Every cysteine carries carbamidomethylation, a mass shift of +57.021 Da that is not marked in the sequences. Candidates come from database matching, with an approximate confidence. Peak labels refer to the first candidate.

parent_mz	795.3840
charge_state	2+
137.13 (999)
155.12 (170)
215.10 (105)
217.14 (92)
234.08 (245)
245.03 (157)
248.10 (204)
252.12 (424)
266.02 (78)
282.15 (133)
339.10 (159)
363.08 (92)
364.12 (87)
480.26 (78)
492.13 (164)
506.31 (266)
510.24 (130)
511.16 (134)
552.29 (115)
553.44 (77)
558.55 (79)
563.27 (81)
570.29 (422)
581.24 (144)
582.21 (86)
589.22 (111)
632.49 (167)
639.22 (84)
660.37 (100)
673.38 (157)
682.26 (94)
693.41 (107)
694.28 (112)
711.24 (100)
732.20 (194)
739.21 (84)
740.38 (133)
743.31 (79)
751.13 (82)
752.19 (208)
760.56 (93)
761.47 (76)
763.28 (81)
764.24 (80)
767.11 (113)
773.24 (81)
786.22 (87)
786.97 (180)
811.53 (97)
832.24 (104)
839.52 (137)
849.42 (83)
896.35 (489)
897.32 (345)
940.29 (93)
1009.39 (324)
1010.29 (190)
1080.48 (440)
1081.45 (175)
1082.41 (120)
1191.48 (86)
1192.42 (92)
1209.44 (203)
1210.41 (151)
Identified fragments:
- y1-H2O, 137.13
- y8, 896.35
- y10, 1080.48
- y2, 252.12
- y8 isotope, 897.32
- y9, 1009.39
- y2-H2O, 234.08
- y11, 1209.44
- y9 isotope, 1010.29
- y10 isotope, 1081.45
- y1, 155.12
- b4-H2O, 492.13
- y3, 339.10
- b2, 245.03
- y12^2+, 673.38
- y11 isotope, 1210.41
- b5, 581.24
- b4, 510.24
- b6, 694.28
- y6, 711.24
- a2, 217.14
- b3-H2O, 363.08
- prec-H2O^2+, 786.22
- y11-H2O, 1191.48
- b5-H2O, 563.27
Proposed peptide: DEK[Label:13C(6)15N(2)]EALGQNEESPK[Label:13C(6)15N(2)] (0.99)
PTMs: a heavy SILAC label on K3 and a heavy SILAC label on K14; Monoisotopic mass: 1588.7551 Da; Matched intensity: 55%; From protein: tRNA endonuclease ANKZF1 (ANKZF1, Q9H8Y5); Residues the ladder does not order: D1-E2, G7-Q8, N9-E11

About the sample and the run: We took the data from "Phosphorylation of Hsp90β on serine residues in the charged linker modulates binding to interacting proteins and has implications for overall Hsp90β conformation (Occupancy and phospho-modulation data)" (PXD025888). Material from Homo sapiens was analysed. Spectra were acquired on Orbitrap Fusion. Low-resolution MS/MS; allow 0.5 m/z on fragment masses.